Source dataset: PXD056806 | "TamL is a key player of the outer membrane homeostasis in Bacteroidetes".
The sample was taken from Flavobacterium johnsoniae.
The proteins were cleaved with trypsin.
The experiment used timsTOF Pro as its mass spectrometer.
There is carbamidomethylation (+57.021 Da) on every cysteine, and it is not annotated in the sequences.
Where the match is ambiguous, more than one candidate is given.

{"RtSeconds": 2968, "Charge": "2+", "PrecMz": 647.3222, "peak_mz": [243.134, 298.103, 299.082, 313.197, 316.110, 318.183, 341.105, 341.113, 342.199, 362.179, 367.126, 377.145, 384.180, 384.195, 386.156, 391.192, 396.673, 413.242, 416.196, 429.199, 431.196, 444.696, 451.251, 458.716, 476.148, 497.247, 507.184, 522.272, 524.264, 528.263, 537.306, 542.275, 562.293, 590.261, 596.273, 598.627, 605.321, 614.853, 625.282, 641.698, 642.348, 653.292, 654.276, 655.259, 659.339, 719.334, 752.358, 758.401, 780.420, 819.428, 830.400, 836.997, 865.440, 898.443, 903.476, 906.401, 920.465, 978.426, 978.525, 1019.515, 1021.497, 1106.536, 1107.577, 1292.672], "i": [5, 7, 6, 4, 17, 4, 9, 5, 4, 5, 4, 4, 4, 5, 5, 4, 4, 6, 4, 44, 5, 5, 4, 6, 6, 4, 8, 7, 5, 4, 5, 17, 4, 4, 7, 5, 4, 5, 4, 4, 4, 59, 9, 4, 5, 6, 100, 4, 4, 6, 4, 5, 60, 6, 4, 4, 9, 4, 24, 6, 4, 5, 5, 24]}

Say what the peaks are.
y7 at 752.358, y8 at 865.440, y6 at 653.292, b4 at 429.199, y9 at 978.525, b3 at 316.110, b5 at 542.275, y5 at 596.273, b3-H2O at 298.103, int(EI) at 243.134, b5-H2O at 524.264, y10 at 1107.577

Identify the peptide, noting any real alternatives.
DAEIIVGGNYDK (near certain)

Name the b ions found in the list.
b3, b4 and b5.